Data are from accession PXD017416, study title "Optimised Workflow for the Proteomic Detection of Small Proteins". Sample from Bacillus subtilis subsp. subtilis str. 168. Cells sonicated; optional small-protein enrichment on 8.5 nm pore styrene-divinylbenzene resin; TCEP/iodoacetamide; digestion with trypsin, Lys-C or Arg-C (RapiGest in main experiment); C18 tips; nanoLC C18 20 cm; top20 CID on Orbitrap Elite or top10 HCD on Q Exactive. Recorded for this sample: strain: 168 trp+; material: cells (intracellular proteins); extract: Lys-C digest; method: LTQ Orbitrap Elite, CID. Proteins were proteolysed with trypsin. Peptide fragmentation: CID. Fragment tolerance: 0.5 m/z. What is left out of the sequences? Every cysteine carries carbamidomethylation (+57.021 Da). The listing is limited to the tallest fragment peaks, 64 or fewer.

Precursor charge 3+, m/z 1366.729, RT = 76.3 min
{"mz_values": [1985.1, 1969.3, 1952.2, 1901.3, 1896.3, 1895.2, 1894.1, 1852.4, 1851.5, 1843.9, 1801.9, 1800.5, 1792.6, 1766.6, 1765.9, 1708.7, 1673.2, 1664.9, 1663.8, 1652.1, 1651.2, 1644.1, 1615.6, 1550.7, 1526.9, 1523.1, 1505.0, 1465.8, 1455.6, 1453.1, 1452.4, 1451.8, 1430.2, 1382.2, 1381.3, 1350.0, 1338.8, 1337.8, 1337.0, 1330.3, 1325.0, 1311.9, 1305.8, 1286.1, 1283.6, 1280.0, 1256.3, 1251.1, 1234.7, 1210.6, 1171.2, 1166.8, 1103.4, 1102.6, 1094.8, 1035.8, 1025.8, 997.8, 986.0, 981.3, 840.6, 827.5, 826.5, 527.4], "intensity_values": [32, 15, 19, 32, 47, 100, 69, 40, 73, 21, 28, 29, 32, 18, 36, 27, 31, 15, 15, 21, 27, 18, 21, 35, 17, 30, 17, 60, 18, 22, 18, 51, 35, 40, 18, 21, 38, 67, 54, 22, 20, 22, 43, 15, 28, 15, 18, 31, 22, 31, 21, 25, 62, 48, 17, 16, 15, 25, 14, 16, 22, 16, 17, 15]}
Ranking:
1. ALIVTADANEAVALSARN[Deamidated]IPGVTVVEAN[Deamidated]GINVLDVVNHEK, probability 75%
2. ALIVTADANEAVALSARN[Deamidated]IPGVTVVEANGIN[Deamidated]VLDVVNHEK, probability 10%
3. ALIVTADANEAVALSAR[Deamidated]NIPGVTVVEAN[Deamidated]GINVLDVVNHEK, probability 5%
Protein: Large ribosomal subunit protein uL4 (rplD, P42921); Protein positions: 152-191; Precursor neutral mass: 4097.165 Da
Peak assignments, assuming the first:
1895.2: b19
1851.5: y36^2
1465.8: y28^2
1337.0: y12
1451.8: y13
1102.6: y21^2
1896.3: b19 M+1
1305.8: y38^3
1382.2: b28^2
1765.9: y34^2
1430.2: y27^2
1901.3: y37^2
1523.1: y14
1166.8: y10
1330.3: y25^2
840.6: y7
1615.6: y31^2
1843.9: b37^2
1505.0: y14-18
826.5: y15^2
1035.8: y9-17
1663.8: y32-18^2
527.4: y4
1280.0: y11 or b26-18^2